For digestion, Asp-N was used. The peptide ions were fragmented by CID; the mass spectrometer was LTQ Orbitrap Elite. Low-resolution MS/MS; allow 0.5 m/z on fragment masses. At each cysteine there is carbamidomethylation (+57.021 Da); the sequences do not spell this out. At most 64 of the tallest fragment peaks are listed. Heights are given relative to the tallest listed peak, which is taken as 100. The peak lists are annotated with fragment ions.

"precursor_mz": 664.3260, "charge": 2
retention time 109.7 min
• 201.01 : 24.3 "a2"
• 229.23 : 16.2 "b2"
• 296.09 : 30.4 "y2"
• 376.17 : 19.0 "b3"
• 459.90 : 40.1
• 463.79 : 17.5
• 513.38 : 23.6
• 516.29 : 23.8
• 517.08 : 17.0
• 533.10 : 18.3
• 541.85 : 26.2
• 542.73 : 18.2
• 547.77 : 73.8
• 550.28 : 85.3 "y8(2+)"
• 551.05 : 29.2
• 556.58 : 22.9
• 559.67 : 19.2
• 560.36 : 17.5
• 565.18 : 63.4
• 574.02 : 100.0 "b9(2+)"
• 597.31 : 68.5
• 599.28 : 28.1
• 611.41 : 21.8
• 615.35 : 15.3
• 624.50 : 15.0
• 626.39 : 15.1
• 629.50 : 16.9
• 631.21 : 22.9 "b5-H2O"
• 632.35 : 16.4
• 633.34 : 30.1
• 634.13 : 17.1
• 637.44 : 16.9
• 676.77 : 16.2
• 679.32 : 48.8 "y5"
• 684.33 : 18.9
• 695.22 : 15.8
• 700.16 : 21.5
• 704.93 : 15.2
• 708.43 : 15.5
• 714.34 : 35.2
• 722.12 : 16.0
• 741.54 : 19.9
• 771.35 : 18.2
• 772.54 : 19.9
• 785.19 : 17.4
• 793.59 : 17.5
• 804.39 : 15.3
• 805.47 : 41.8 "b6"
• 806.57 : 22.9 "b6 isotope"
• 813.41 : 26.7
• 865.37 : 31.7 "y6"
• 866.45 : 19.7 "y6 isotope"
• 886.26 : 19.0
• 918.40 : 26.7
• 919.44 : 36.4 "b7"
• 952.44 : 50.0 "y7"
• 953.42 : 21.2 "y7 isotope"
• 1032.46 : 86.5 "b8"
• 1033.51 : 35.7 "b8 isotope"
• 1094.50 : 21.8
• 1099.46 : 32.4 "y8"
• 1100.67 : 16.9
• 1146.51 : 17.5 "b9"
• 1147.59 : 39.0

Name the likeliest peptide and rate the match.
1) DIFSWRNLNY	99%

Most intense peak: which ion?
The peak at m/z 574.02 is assigned to b9(2+), which represents the first 9 residues (DIFSWRNLN), charge 2+.

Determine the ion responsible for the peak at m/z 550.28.
That's y8(2+) at m/z 550.28, in other words the last 8 residues (FSWRNLNY), charge 2+.

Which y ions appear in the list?
y2, y5, y6, y7 and y8.